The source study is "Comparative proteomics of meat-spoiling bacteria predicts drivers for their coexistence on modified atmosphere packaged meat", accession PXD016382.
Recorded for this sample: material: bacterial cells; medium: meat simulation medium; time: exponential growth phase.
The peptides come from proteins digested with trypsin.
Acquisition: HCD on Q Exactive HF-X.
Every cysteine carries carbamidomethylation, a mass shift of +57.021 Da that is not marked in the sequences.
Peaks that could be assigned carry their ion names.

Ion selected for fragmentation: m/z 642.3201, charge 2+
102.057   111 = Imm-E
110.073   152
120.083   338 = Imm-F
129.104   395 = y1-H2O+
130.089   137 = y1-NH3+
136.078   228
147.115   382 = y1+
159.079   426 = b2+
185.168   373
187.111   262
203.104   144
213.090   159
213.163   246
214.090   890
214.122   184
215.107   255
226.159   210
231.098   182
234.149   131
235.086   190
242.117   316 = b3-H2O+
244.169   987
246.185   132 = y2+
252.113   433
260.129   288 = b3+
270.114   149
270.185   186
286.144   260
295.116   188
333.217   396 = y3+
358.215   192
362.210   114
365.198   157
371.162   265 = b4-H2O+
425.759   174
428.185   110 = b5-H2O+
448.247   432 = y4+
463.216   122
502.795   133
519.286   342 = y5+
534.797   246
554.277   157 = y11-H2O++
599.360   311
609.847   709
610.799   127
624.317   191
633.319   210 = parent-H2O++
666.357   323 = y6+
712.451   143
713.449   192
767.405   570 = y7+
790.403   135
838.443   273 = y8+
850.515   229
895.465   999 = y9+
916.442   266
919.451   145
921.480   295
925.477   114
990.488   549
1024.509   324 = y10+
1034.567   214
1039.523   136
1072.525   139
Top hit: TGTEGATFAN[Deamidated]SVK (99%)
PTMs: deamidation on N10
Chemical formula: C54H86N14O22
Monoisotopic mass: 1282.6041 Da
Backbone bonds with an ion: 11 of 12
Species: Brochothrix thermosphacta
Neutral mass: 1282.626 Da